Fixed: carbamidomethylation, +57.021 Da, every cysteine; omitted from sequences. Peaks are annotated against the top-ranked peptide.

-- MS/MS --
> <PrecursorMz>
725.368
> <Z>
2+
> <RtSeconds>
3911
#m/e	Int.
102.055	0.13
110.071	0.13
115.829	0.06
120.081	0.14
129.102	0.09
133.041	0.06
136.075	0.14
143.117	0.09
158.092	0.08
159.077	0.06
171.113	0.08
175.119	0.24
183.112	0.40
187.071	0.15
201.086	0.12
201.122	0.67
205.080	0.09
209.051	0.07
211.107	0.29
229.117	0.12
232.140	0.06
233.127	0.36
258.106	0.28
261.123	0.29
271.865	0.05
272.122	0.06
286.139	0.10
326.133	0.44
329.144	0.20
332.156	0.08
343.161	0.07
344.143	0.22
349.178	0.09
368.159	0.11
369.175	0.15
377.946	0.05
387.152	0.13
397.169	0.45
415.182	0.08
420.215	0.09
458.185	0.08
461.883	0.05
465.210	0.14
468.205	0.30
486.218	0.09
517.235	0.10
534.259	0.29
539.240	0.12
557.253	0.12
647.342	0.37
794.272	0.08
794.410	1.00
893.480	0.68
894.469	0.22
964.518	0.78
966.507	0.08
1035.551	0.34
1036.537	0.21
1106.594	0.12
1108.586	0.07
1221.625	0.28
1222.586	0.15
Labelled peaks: 175.119 = y1 | 349.178 = y3 | 420.215 = y4 | 534.259 = y5 | 647.342 = y6 | 794.410 = y7 | 893.480 = y8 | 964.518 = y9 | 1035.551 = y10 | 1106.594 = y11 | 1221.625 = y12 | 229.117 = b2 | 344.143 = b3 | 415.182 = b4 | 486.218 = b5 | 557.253 = b6 | 158.092 = y1-NH3 | 332.156 = y3-NH3 | 517.235 = y5-NH3 | 211.107 = b2-H2O | 326.133 = b3-H2O | 397.169 = b4-H2O | 468.205 = b5-H2O | 539.240 = b6-H2O | 102.055 = a1 | 201.122 = a2 | 143.117 = internal-AV-CO | 159.077 = internal-AS | 171.113 = internal-AV | 187.071 = internal-DA | 258.106 = internal-DAA | 286.139 = internal-VDA | 329.144 = internal-DAAA | 120.081 = Imm-F
Best candidate: EVDAAAVFINASSR
Match confidence: almost certain, 99%
Could also be: none in contention
Molecular formula: C62H100N18O22
Calculated monoisotopic mass: 1448.7260 Da
Intensity explained: 71%
Cleavages seen: 11 of 13
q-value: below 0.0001
Taxon: Nitrospira moscoviensis
Neutral mass: 1448.721 Da
Residues whose order the peaks leave open: E1-V2

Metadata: The sample under study is from Nitrospira moscoviensis. Experimental condition: run type: fraction series; strain: M-1; genome: NZ_CP011801.1; material: cells; medium: NOB mineral salts medium with nitrite; setting: membrane bioreactor, steady state; extract: soluble protein fraction, high pH reversed-phase fractionated; fraction: high pH fraction 8. Enzymatic digestion was performed using trypsin. Which instrument? Q Exactive.